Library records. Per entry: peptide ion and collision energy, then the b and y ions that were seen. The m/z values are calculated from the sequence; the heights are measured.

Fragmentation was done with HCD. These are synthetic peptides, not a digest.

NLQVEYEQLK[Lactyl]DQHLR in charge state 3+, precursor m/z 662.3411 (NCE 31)
175.119 <973> y1
213.135 <25> y3++
228.134 <1000> b2
288.203 <485> y2
334.677 <26> y5++
425.262 <460> y3
434.735 <76> y6++
455.261 <29> b4
491.277 <64> y7++
553.320 <529> y4
555.307 <118> y8++
584.304 <49> b5
619.828 <104> y9++
668.347 <713> y5
701.360 <454> y10++
747.367 <114> b6
765.881 <453> y11++
815.415 <487> y12++
849.410 <55> b13++
868.464 <669> y6
879.444 <299> y13++
981.548 <451> y7
1109.606 <394> y8
1117.552 <34> b9
1238.649 <298> y9
1401.712 <86> y10
1530.755 <33> y11
1757.882 <6> y13

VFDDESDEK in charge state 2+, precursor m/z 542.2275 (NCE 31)
147.113 <761> y1
247.144 <230> b2
276.155 <262> y2
362.171 <83> b3
391.182 <101> y3
419.159 <20> y7++
478.214 <170> y4
492.693 <29> y8++
607.257 <184> y5
722.284 <312> y6
808.300 <5> b7
837.311 <1000> y7
984.379 <435> y8

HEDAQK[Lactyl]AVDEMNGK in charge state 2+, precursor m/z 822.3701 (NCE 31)
147.113 <885> y1
204.134 <551> y2
267.109 <1000> b2
318.177 <484> y3
382.136 <320> b3
426.696 <126> b7++
449.218 <202> y4
453.173 <199> b4
533.744 <102> b9++
578.260 <307> y5
581.231 <663> b5
598.265 <152> b10++
693.287 <413> y6
749.317 <173> b13++
781.348 <376> b6
792.356 <275> y7
852.385 <371> b7
863.393 <651> y8
951.453 <442> b8
1063.509 <295> y9
1066.480 <362> b9
1191.567 <123> y10
1195.523 <223> b10
1262.604 <110> y11
1326.563 <112> b11
1377.631 <475> y12
1440.606 <88> b12
1497.627 <122> b13
1506.674 <75> y13

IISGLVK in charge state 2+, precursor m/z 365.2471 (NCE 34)
147.113 <1000> y1
227.175 <68> b2
246.181 <219> y2
314.207 <440> b3
371.229 <404> b4
416.287 <575> y4
484.313 <26> b5
616.403 <475> y6

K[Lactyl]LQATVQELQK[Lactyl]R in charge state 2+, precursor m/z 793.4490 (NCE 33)
175.119 <134> y1
314.207 <413> b2
375.235 <109> y2
437.243 <9> y6++
442.266 <407> b3
503.294 <184> y3
513.303 <92> b4
572.820 <3> y9++
606.335 <4> b10++
614.351 <28> b5
616.378 <245> y4
636.849 <7> y10++
713.419 <12> b6
745.420 <262> y5
841.478 <6> b7
873.479 <625> y6
970.520 <20> b8
972.547 <506> y7
1073.595 <807> y8
1144.632 <951> y9
1211.663 <10> b10
1272.691 <1000> y10
1385.775 <187> y11

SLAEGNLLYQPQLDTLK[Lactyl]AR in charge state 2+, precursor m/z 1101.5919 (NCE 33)
175.119 <263> y1
201.123 <111> b2
246.156 <85> y2
272.160 <61> b3
401.203 <24> b4
446.272 <93> y3
559.356 <38> y4
572.267 <42> b6
660.404 <350> y5
685.352 <87> b7
775.431 <72> y6
888.515 <50> y7
1016.573 <42> y8
1113.626 <1000> y9
1241.685 <250> y10
1404.748 <560> y11
1517.832 <188> y12
1630.916 <55> y13
1801.981 <27> y15

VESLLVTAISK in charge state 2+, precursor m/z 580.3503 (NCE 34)
147.113 <80> y1
229.118 <826> b2
234.145 <290> y2
316.150 <319> b3
347.229 <190> y3
418.266 <185> y4
429.234 <54> b4
519.314 <526> y5
542.318 <17> b5
618.382 <630> y6
731.466 <610> y7
844.550 <188> y8
931.582 <1000> y9
1060.625 <198> y10

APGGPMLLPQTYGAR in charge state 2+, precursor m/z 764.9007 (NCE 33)
169.097 <66> b2
175.119 <122> y1
226.119 <50> b3
283.140 <74> b4
303.178 <21> y3
380.193 <8> b5
396.704 <13> y7++
466.241 <22> y4
511.233 <37> b6
567.289 <36> y5
623.834 <33> y11++
624.317 <78> b7
695.347 <15> y6
729.382 <97> y14++
737.401 <52> b8
792.400 <1000> y7
905.484 <400> y8
1018.568 <230> y9
1149.609 <76> y10
1246.661 <221> y11
1303.683 <83> y12
1360.704 <269> y13

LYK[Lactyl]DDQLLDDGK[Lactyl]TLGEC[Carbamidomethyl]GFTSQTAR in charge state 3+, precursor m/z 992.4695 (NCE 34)
175.119 <1000> y1
246.156 <167> y2
277.155 <106> b2
347.204 <225> y3
475.262 <305> y4
477.271 <286> b3
562.294 <458> y5
592.298 <87> b4
663.342 <907> y6
707.325 <128> b5
810.410 <323> y7
835.383 <238> b6
867.432 <909> y8
948.467 <227> b7
1213.527 <436> y11